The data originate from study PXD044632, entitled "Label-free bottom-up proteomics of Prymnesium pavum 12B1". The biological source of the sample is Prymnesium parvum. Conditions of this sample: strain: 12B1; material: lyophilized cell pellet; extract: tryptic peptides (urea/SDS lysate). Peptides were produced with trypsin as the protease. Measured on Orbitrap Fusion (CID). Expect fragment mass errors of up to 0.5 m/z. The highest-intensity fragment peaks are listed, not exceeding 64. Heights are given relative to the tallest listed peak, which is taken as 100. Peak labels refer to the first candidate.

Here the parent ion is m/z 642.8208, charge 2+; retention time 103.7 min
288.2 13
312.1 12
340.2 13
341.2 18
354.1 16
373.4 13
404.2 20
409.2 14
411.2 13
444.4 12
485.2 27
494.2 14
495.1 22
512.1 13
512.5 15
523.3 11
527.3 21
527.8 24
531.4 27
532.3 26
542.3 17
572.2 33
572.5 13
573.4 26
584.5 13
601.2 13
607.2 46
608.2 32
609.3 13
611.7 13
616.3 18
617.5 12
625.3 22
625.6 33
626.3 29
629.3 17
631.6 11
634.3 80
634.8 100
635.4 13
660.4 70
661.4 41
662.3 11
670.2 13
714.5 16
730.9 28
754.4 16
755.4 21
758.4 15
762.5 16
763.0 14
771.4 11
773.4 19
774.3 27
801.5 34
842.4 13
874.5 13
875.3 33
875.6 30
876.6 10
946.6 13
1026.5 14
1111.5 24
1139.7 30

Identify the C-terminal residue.
That is arginine (R).

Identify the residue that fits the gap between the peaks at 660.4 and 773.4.
The peaks are 113.0 apart, matching leucine or isoleucine (L/I) with residue mass 113.1.

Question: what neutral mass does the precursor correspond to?
It comes to 1283.627 Da, via (m/z − 1.00728) × 2.

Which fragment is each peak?
288.2,y2
312.1,a3
340.2,b3
411.2,b4
494.2,b5-H2O
512.5,b5
531.4,y4
625.6,b6
634.3,precursor-H2O++
660.4,y5
754.4,b7
773.4,y6
874.5,y7

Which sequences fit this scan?
[Gln->pyro-Glu]-QDIATLEQDIR (high)

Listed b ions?
b3, b4, b5, b6 and b7.